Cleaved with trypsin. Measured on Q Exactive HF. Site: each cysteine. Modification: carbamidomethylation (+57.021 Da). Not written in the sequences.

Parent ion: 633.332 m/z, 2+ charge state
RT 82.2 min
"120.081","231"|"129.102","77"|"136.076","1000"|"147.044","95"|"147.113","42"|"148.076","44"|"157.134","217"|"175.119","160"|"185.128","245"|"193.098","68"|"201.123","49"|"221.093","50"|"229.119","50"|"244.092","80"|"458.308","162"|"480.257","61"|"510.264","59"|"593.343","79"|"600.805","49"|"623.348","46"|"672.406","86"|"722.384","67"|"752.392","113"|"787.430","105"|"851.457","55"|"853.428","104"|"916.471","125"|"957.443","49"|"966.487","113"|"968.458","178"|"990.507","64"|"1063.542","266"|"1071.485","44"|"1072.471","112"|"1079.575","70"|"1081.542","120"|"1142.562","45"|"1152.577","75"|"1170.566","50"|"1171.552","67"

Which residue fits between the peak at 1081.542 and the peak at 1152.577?
Gap of 71.035 observed, consistent with residue mass 71.037 for alanine (A).

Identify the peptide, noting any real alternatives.
IALDMEIAAYR (prob. 0.99)

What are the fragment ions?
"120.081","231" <unassigned>|"129.102","77" <unassigned>|"136.076","1000" <immonium Y>|"147.044","95" <unassigned>|"147.113","42" <unassigned>|"148.076","44" <unassigned>|"157.134","217" <a(2)>|"175.119","160" <y(1)>|"185.128","245" <b(2)>|"193.098","68" <unassigned>|"201.123","49" <int. LD-CO>|"221.093","50" <unassigned>|"229.119","50" <int. LD>|"244.092","80" <unassigned>|"458.308","162" <unassigned>|"480.257","61" <y(4)>|"510.264","59" <unassigned>|"593.343","79" <y(5)>|"600.805","49" <unassigned>|"623.348","46" <unassigned>|"672.406","86" <unassigned>|"722.384","67" <y(6)>|"752.392","113" <unassigned>|"787.430","105" <unassigned>|"851.457","55" <unassigned>|"853.428","104" <y(7)>|"916.471","125" <unassigned>|"957.443","49" <unassigned>|"966.487","113" <unassigned>|"968.458","178" <y(8)>|"990.507","64" <unassigned>|"1063.542","266" <y(9)-H2O>|"1071.485","44" <unassigned>|"1072.471","112" <unassigned>|"1079.575","70" <unassigned>|"1081.542","120" <y(9)>|"1142.562","45" <unassigned>|"1152.577","75" <y(10)>|"1170.566","50" <unassigned>|"1171.552","67" <unassigned>